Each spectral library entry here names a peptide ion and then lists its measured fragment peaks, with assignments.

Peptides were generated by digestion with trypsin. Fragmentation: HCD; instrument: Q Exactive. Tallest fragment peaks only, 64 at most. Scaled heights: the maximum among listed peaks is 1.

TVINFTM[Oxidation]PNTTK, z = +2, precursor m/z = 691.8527
101.07 0.071
110.07 0.090
120.08 0.076 [Imm-F]
128.11 0.018
129.10 0.060 [y1-H2O]
130.09 0.035 [y1-NH3]
136.08 0.066
147.08 0.038
147.11 0.095 [y1]
172.86 0.019
173.11 0.020
173.13 1.000 [a2]
175.12 0.052
183.11 0.036 [b2-H2O]
200.14 0.018 [int(IN-CO)]
201.12 0.815 [b2]
207.11 0.019
211.11 0.032
228.13 0.180 [int(IN)]
234.12 0.049 [int(NF-CO)]
245.13 0.034
248.16 0.044 [y2]
251.15 0.022
253.09 0.027
262.12 0.019 [int(NF)]
313.15 0.019 [int(PNT)]
314.21 0.077 [b3]
345.16 0.043
349.21 0.021 [y3]
366.18 0.052
391.23 0.203
392.24 0.321
414.20 0.034
428.25 0.039 [b4]
465.25 0.020
479.27 0.049
491.31 0.022
542.29 0.045 [y5-H2O]
543.28 0.047
560.31 0.563 [y5]
578.33 0.107
582.79 0.019 [y10-H2O²⁺]
643.34 0.048 [y6-CH4SO]
673.40 0.019
674.37 0.044
707.34 0.145 [y6]
744.39 0.103 [y7-CH4SO]
808.39 0.344 [y7]
826.40 0.043
829.96 0.034
891.46 0.132 [y8-CH4SO]
899.43 0.019
922.46 0.020
955.46 0.253 [y8]
988.47 0.032
1000.48 0.019
1005.50 0.235 [y9-CH4SO]
1052.48 0.050 [y9-NH3]
1069.50 0.346 [y9]
1080.47 0.039
1101.57 0.020
1118.59 0.156 [y10-CH4SO]
1165.56 0.036 [y10-NH3]
1182.58 0.231 [y10]
Match confidence: firm

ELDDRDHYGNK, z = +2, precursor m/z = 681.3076
110.07 0.103 [Imm-H]
129.10 0.642 [y1-H2O]
130.09 0.162 [y1-NH3]
136.08 0.220 [Imm-Y]
147.11 0.336 [y1]
175.12 0.080
215.14 0.269 [a2]
226.12 0.125
230.15 0.078
244.13 0.073 [y2-NH3]
244.17 0.114
261.16 0.232 [y2]
283.14 0.101
294.15 0.081
318.18 0.403 [y3]
418.19 0.088
427.20 0.077
432.18 0.065 [b7-H2O²⁺]
437.22 0.094
441.19 0.116 [b7²⁺]
445.22 0.123 [y7²⁺]
481.24 0.275 [y4]
485.22 0.066
494.22 0.071 [y8-NH3²⁺]
502.73 0.335 [y8²⁺]
508.73 0.072
522.72 0.083 [b8²⁺]
542.23 0.077 [b9-H2O²⁺]
551.23 0.169 [b9²⁺]
560.25 0.096 [y9²⁺]
568.24 0.073
573.28 0.063
599.25 0.109 [b10-H2O²⁺]
599.75 0.179 [b10-NH3²⁺]
608.26 0.354 [b10²⁺]
616.79 0.109 [y10²⁺]
617.25 0.133
617.33 0.208
617.77 0.098
618.30 0.223 [y5]
629.29 0.058 [b5]
639.77 0.065
640.27 0.072
648.78 0.202
654.78 0.110
663.30 0.287
663.79 0.321
672.30 1.000 [precursor-H2O²⁺]
726.31 0.074 [b6-H2O]
744.32 0.354 [b6]
839.29 0.083
853.38 0.092 [a7]
863.36 0.127 [b7-H2O]
881.37 0.398 [b7]
889.43 0.059 [y7]
1016.45 0.124 [a8]
1044.44 0.198 [b8]
1048.49 0.064
1067.42 0.103
1101.46 0.148 [b9]
1119.48 0.150 [y9]
1198.49 0.060 [b10-NH3]
1215.50 0.137 [b10]
1233.51 0.069
Match confidence: firm